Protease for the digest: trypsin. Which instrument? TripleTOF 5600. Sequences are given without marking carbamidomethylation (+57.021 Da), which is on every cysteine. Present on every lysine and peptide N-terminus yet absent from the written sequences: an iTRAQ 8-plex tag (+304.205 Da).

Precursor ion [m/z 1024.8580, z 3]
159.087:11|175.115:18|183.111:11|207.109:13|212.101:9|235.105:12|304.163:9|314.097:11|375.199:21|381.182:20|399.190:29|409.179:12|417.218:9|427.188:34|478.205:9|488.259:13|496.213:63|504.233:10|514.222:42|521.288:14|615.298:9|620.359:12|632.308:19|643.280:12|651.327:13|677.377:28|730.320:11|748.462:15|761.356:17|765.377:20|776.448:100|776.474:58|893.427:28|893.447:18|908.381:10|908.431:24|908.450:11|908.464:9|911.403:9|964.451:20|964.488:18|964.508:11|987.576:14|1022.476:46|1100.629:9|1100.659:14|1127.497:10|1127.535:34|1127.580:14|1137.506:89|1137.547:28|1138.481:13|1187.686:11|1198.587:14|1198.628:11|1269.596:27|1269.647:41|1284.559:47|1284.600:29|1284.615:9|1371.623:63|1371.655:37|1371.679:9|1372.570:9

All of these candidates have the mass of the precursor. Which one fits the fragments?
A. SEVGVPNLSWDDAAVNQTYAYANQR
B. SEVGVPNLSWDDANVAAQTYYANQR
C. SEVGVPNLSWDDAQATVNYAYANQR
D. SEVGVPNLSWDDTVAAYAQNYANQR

The answer is D. Matched b and y ion counts: 9 for A, 10 for B, 9 for C and 14 for D.

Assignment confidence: near certain
Peak assignments: {"417.218": "y3", "488.259": "y4", "651.327": "y5", "765.377": "y6", "893.427": "y7", "964.451": "y8", "1127.535": "y9", "1269.596": "y11", "1198.587": "y21 2+", "521.288": "b2", "620.359": "b3", "677.377": "b4", "776.448": "b5", "1100.629": "b8"}